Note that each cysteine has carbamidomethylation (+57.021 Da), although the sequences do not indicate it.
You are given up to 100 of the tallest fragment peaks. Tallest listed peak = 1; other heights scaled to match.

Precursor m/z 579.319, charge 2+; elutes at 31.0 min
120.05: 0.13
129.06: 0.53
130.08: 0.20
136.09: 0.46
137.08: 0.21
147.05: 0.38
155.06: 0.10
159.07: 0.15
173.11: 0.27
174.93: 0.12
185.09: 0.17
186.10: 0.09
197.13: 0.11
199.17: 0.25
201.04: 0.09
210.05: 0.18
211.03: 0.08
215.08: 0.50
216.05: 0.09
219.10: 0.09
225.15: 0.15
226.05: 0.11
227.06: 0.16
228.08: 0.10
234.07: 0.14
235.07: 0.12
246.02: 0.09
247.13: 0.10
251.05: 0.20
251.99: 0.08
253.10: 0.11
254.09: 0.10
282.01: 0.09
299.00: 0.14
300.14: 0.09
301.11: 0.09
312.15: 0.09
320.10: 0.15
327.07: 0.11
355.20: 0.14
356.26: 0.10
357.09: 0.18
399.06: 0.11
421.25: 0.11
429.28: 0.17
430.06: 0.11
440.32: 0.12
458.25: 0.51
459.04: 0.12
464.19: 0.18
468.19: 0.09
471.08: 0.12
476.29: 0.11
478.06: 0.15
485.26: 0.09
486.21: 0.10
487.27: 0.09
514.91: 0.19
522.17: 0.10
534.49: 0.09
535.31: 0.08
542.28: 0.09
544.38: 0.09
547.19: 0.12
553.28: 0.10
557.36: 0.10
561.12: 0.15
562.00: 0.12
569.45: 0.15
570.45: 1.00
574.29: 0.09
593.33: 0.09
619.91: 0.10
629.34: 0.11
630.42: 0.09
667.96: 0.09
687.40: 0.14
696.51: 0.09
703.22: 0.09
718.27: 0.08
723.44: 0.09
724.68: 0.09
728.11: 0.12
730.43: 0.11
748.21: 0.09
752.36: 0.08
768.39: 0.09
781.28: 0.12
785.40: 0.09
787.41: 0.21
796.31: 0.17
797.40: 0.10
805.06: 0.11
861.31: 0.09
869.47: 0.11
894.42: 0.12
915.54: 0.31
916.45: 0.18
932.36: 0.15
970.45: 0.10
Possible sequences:
1. ELGAGHYALVK, almost certain, 99%
Chemical formula: C53H84N14O15
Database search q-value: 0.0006
Source protein: DNA damage response protein kinase DUN1 (DUN1, P39009)
Location: 205-215
Neutral mass: 1156.623 Da
Peak assignments: 147.05 y1, 246.02 y2, 593.33 y5, 730.43 y6, 787.41 y7, 915.54 y9, 458.25 y9(2+), 129.06 y1-H2O, 225.15 b2-H2O, 547.19 b6-H2O, 781.28 b8-H2O, 894.42 b9-H2O, 215.08 a2, 570.45 precursor-H2O(2+), 136.09 immonium Y, 916.45 y9 isotope

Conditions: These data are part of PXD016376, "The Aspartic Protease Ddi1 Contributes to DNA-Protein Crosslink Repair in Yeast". Source species: Saccharomyces cerevisiae. Sample details: material: chromatin fraction. Proteolysis: trypsin. Setup: Orbitrap Fusion, HCD. The fragment scans are low resolution (about ±0.5 m/z).